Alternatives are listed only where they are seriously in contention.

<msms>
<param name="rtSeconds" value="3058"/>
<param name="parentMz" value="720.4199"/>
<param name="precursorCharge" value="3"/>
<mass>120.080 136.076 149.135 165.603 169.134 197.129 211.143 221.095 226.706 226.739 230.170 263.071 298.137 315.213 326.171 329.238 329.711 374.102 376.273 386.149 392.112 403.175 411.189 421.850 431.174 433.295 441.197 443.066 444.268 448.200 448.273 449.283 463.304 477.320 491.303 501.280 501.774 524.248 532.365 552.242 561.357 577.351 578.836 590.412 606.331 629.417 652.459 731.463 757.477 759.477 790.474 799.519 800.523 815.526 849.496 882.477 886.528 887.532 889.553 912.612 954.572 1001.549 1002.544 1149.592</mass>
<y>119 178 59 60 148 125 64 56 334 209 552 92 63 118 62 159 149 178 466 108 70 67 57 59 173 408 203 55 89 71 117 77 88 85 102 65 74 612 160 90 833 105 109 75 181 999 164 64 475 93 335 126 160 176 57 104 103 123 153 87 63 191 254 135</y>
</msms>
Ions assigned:
y1: 376.273
y2: 433.295
y3: 532.365
y4: 629.417
y4++: 315.213
y6: 799.519
y7: 912.612
b2: 448.273
b3: 561.357
b5: 757.477
b6: 886.528
b7: 1001.549
int(PVE): 326.171
int(EDM[+15.9949]-H2O): 374.102
int(EDM[+15.9949]): 392.112
int(PVED): 441.197
immonium F: 120.080
whole tag: 230.170
Proposed peptides:
- [+229.1629]-FALPVEDM[+15.9949]VLGLPVGK[+229.1629] | almost certain
PTMs: a TMT 6/10/11-plex tag on the N-terminus, oxidation on M8 and a TMT 6/10/11-plex tag on K16; Precursor error: -4.6 ppm; Intensity explained: 47%; Bonds covered: 11 of 15; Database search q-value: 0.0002; Observed mass: 2158.238 Da; Order not fixed by the main ion series: F1-A2, P4-V5, M8-V9, G11-L12

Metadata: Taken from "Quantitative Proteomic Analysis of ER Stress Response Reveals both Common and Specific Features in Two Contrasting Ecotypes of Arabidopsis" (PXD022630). The biological material was derived from Arabidopsis thaliana. Enzyme used for proteolysis: trypsin. Mass spectrometer Q Exactive, fragmentation HCD.